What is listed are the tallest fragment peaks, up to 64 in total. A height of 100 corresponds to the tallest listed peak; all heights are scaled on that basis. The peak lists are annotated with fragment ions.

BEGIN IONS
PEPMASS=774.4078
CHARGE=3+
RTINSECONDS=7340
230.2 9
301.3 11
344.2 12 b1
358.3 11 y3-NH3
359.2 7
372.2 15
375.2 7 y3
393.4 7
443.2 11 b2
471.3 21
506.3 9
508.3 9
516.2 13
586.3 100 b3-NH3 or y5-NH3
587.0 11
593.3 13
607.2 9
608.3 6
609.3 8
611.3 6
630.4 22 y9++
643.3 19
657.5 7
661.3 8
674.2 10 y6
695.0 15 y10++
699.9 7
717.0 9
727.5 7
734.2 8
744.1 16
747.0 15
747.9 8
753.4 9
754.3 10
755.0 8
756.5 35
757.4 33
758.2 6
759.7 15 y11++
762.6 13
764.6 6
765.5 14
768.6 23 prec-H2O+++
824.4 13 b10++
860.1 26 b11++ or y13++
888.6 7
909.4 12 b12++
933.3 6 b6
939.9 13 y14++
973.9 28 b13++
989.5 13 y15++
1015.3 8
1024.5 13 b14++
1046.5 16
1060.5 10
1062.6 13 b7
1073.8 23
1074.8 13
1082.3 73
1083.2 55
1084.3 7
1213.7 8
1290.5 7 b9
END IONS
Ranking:
* [TMT6plex]-NVC[Carbamidomethyl]NSEEVEK[TMT6plex]AVETVR | confident
Modified residues: a TMT 6/10/11-plex tag on the N-terminus, carbamidomethylation on C3 and a TMT 6/10/11-plex tag on K10
Formula: C91[13C]8H167N25[15N]2O34S
Theoretical neutral mass: 2320.2099 Da
Precursor error: -3.6 ppm
Explained intensity: 38%
Bonds covered: 10 of 15
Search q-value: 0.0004
Protein: D-beta-hydroxybutyrate dehydrogenase, mitochondrial (Bdh1, P29147)
Neutral mass: 2320.202 Da
Peptide ends: one end was not made by the enzyme

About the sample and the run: The specimen is from Rattus norvegicus. Recorded for this sample: strain: Han Wistar (RjHan:WI); time: 12 weeks on diet; diet: CDAA and CSAA animals mixed in one TMT plex. enzyme=trypsin. The measurements used Orbitrap Fusion Lumos as the mass spectrometer and CID for fragmentation. Fragment tolerance: 0.5 m/z.